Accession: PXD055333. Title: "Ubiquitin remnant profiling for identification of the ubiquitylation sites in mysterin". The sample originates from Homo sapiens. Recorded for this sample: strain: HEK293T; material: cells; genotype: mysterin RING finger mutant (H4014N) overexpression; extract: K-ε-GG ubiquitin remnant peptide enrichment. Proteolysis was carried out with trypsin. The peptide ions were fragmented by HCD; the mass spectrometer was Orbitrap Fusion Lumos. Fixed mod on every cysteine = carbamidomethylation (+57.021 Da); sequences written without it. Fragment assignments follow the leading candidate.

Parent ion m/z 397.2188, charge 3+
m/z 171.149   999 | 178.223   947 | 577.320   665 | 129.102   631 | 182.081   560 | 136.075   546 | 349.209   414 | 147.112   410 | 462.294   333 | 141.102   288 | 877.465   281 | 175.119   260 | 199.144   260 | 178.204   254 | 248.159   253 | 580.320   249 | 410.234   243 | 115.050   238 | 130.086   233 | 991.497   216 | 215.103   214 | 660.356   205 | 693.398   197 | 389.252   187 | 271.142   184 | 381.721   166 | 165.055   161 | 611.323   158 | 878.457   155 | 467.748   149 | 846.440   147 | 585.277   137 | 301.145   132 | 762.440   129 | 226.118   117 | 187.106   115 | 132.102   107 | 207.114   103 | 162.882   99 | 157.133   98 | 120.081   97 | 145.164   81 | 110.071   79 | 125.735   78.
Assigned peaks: y1 147.112, y2 248.159, y3 349.209, y4 462.294, y5 577.320, y6^2+ 410.234, y8 991.497, b2 199.144, y1-H2O 129.102, y1-NH3 130.086, a2 171.149
Interpretation: VVDGK(gg)DLTTK
Chance of being right: 99%
Mods: a diglycine remnant of ubiquitin on K5; Theoretical neutral mass: 1188.6350 Da; Precursor mass error: -0.4 ppm; Matched intensity: 40%; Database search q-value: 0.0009; Protein: Fanconi anemia group D2 protein (FANCD2, Q9BXW9); Neutral mass: 1188.635 Da; Order not shown by the fragments: D3-G4